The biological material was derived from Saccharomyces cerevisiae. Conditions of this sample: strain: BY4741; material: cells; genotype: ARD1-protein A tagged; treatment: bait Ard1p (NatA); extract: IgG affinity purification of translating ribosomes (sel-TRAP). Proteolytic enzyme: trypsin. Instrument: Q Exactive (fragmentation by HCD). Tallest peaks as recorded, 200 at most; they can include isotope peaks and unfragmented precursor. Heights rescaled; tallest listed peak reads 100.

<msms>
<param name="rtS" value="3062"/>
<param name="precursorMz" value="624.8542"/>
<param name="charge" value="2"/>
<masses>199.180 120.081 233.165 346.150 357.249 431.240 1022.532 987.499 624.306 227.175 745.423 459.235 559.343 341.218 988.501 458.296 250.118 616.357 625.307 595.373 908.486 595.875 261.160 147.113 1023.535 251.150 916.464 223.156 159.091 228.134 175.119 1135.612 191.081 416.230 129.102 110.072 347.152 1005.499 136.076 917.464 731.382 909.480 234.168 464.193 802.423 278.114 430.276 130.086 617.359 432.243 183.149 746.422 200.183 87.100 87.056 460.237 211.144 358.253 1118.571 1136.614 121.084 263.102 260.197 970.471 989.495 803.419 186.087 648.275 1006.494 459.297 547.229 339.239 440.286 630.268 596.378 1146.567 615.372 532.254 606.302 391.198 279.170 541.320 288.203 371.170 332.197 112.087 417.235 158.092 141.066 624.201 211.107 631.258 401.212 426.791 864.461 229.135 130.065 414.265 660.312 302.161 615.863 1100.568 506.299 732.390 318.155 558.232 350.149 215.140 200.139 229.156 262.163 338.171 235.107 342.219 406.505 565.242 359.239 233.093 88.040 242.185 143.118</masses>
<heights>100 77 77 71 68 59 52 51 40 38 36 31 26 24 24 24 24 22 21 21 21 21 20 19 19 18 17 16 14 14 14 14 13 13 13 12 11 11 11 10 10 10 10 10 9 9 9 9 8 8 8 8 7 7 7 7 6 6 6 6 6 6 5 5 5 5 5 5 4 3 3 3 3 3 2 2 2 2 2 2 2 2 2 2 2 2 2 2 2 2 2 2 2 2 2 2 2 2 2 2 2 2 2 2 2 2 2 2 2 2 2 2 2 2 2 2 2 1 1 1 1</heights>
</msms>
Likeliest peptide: ILNYWTTPLK
Confidence: 0.99
PTMs: none
Precursor mass error: +2.0 ppm
Cleavages seen: 9 of 9
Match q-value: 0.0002
Protein: Protein PSP2 (PSP2, P50109)
Protein's organism: Saccharomyces cerevisiae
Precursor neutral mass: 1247.694 Da
Order not shown by the fragments: none
Assignments: {"87.056": "N immonium", "129.102": "y1-H2O", "130.086": "y1-NH3", "136.076": "Y immonium", "147.113": "y1", "159.091": "W immonium", "199.180": "a2", "200.183": "a2 M+1", "227.175": "b2", "242.185": "y2-H2O", "260.197": "y2", "339.239": "y3-H2O", "341.218": "b3", "342.219": "b3 M+1", "357.249": "y3", "358.253": "y3 M+1", "391.198": "int LNY", "440.286": "y4-H2O", "458.296": "y4", "459.297": "y4 M+1", "464.193": "int NYW", "559.343": "y5", "565.242": "int NYWT", "745.423": "y6", "746.422": "y6 M+1", "908.486": "y7", "1005.499": "y8-NH3", "1006.494": "y8-NH3 M+1", "1022.532": "y8", "1023.535": "y8 M+1", "1135.612": "y9", "1136.614": "y9 M+1"}